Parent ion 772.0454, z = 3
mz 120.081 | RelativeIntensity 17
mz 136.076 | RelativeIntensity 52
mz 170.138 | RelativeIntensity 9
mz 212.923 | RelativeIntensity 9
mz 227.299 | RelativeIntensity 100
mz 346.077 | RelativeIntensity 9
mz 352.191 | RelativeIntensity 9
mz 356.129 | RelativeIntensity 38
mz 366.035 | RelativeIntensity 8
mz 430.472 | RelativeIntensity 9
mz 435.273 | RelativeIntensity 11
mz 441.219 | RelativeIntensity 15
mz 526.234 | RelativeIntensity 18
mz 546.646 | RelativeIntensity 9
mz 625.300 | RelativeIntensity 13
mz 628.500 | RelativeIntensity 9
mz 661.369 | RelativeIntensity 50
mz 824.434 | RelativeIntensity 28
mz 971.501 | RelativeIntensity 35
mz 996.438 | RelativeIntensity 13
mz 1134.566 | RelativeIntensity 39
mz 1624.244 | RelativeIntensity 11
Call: [-18.0106]-EPM[+15.9949]IGVNQELAYFYPELFR
Confidence: leaning
Other candidates: n/a
Interpreted peaks:
Imm-F: 120.08
Imm-Y: 136.08
b3: 356.13
y3: 435.27
b5: 526.23
b6: 625.30
y5: 661.37
y6: 824.43
y7: 971.50
y8: 1134.57

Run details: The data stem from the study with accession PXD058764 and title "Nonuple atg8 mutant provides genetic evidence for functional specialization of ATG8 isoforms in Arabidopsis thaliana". Species: Arabidopsis thaliana. Conditions of this sample: strain: Col-0; material: seedlings, 7-day-old; extract: streptavidin pull-down of biotinylated proteins, on-bead trypsin digest. Cleaved with trypsin. Measured on Orbitrap Exploris 480 (HCD).